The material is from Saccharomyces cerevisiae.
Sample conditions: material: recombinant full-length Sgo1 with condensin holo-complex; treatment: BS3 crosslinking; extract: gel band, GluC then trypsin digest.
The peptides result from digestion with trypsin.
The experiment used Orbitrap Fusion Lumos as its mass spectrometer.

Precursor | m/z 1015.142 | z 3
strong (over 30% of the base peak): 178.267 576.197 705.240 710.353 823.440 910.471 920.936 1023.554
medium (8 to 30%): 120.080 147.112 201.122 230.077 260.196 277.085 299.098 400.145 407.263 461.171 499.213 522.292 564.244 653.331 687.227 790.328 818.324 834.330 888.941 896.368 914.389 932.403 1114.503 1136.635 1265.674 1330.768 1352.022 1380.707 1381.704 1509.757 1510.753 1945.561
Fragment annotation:
120.080,immonium F
147.112,y(1)
201.122,internal-TV
230.077,b(2)
260.196,y(2)
277.085,internal-M[Oxidation]E
299.098,b(3)-H2O
400.145,b(4)-H2O
407.263,y(3)
461.171,internal-PSM[Oxidation]E
499.213,b(5)-H2O
522.292,y(4)
576.197,internal-PSM[Oxidation]ED
653.331,y(5)
705.240,internal-PSM[Oxidation]EDE
710.353,y(6)
823.440,y(7)
888.941,y(16)-CH4SO 2+
910.471,y(8)
914.389,b(9)-H2O
920.936,y(16) 2+
932.403,b(9)
1023.554,y(9)
1114.503,b(11)-H2O
1136.635,y(10)
1265.674,y(11)
1380.707,y(12)
1381.704,y(12) isotope
1509.757,y(13)
1510.753,y(13) isotope
Possible identities:
  NDSTVNDSVISAPSM[Oxidation]EDEILSLGMDFIK	0.99
Modified residues: oxidation on M15
Molecular formula: C128H207N31O50S2
Monoisotopic mass: 3042.4049 Da
Intensity explained: 83%
Bonds covered: 16 of 27
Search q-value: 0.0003
Taxon: Saccharomyces cerevisiae